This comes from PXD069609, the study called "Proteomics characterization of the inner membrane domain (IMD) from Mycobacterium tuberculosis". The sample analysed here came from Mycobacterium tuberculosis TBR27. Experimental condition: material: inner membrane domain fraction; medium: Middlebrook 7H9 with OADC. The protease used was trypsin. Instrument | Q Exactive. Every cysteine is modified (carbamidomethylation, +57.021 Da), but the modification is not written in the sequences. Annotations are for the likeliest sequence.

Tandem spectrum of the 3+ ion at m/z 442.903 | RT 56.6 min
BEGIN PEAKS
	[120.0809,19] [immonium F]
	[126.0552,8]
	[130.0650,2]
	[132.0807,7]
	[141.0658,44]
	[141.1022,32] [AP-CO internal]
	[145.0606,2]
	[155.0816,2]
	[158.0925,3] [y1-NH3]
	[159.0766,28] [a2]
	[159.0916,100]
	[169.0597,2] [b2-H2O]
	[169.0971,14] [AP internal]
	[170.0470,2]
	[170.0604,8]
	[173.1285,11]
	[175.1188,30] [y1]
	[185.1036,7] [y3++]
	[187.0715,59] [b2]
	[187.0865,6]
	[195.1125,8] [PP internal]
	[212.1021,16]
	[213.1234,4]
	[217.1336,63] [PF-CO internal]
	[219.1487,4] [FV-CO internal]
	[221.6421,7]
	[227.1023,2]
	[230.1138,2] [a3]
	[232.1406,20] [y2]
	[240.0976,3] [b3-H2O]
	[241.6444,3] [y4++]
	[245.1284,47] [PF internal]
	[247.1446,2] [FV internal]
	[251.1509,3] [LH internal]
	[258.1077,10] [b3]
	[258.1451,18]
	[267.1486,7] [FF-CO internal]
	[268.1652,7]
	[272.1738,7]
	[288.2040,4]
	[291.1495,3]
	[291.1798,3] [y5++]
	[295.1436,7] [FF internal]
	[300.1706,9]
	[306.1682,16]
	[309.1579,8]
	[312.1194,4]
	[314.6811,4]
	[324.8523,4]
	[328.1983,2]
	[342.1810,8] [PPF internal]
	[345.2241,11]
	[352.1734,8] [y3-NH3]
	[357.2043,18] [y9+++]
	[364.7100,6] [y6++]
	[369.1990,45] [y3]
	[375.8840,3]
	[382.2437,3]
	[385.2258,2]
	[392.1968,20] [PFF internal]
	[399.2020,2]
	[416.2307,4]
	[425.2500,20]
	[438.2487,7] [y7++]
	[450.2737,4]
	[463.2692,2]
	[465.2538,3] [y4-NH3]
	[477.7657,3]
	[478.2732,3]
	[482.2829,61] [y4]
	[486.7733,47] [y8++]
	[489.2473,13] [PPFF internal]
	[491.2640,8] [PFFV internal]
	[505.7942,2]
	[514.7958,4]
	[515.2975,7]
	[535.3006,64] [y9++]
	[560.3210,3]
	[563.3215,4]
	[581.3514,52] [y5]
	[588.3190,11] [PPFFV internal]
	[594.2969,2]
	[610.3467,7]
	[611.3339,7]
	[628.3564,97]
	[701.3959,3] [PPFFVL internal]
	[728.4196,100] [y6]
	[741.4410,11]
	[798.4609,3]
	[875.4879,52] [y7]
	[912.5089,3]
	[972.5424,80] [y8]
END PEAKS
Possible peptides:
1) ADAPPFFVLHGR (confident, 99%)
Chemical formula: C63H91N17O15 | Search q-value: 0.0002 | Precursor neutral mass: 1325.687 Da
Probably co-isolated: SGLWPGLR, charge 2, m/z 443.25; its peaks: b2 145.06, b3 258.15, y2 288.20, y3 345.22, y5 628.36, y6 741.44, y7 798.46